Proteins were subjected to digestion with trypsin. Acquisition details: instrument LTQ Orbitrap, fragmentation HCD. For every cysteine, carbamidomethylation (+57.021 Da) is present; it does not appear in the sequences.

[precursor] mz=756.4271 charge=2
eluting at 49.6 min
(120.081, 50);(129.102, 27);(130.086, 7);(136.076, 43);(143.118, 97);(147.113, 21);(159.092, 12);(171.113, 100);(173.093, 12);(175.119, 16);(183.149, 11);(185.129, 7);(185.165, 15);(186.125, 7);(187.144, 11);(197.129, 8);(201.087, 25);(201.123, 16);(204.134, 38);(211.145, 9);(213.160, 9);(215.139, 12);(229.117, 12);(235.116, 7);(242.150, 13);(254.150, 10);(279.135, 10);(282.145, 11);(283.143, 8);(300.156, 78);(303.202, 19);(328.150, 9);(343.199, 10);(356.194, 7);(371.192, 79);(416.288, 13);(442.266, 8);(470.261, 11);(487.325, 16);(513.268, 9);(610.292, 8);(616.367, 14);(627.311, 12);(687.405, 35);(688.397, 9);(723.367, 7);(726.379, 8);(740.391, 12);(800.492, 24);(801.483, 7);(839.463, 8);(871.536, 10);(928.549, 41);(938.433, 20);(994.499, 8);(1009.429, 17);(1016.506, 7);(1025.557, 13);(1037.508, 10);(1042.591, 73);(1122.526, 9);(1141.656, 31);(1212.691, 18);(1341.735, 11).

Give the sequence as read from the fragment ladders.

The neutral mass is 1510.840 Da for the 2+ precursor at m/z 756.4271.

Beginning at water plus a proton (19.018), read the y ions from the C-terminus:
y1 147.113: +128.095 = K
y2 204.134: +57.021 = G
y3 303.202: +99.068 = V
y4 416.288: +113.086 = L/I
y5 487.325: +71.037 = A
y6 616.367: +129.042 = E
y7 687.405: +71.038 = A
y8 800.492: +113.087 = L/I
y(n) 928.549: +128.057 = maybe Q, or A + G; order not shown
y(n) 1042.591: +114.042 = N
y(n) 1141.656: +99.065 = V
y(n) 1212.691: +71.035 = A
y(n) 1341.735: +129.044 = E
Last y ion to whole peptide (MH+): 170.11 = maybe A + V, or G + L/I; order not shown

b series, read from the N-terminus, beginning at a proton (1.007):
b2 171.113: +170.106 = maybe A + V, or G + L/I; order not shown
b3 300.156: +129.043 = E
b4 371.192: +71.036 = A
b5 470.261: +99.069 = V

Combined: {170.106}EAVN{128.057}LAEALVGK. These steps give only the mass of each gap. L stands for leucine or isoleucine, which have the same mass.

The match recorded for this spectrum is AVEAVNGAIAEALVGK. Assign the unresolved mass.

170.106 = AV (calculated 170.106)
128.057 = GA (calculated 128.059)
Its calculated mass is 1510.836 Da, and the precursor gives 1510.840.

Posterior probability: 0.99
Peak assignments: 147.113 y1 | 204.134 y2 | 303.202 y3 | 416.288 y4 | 487.325 y5 | 616.367 y6 | 687.405 y7 | 800.492 y8 | 928.549 y10 | 1042.591 y11 | 1141.656 y12 | 1212.691 y13 | 1341.735 y14 | 171.113 b2 | 300.156 b3 | 371.192 b4 | 470.261 b5 | 129.102 y1-18 | 130.086 y1-17 | 186.125 y2-18 | 1025.557 y11-17 | 282.145 b3-18 | 143.118 a2 | 343.199 a4 | 442.266 a5 | 173.093 EA-28 internal | 185.129 AI internal | 185.165 LV-28 internal | 201.087 EA internal | 201.123 VE-28 internal | 213.160 LV internal | 229.117 VE internal | 242.150 GAI internal | 356.194 NGAI internal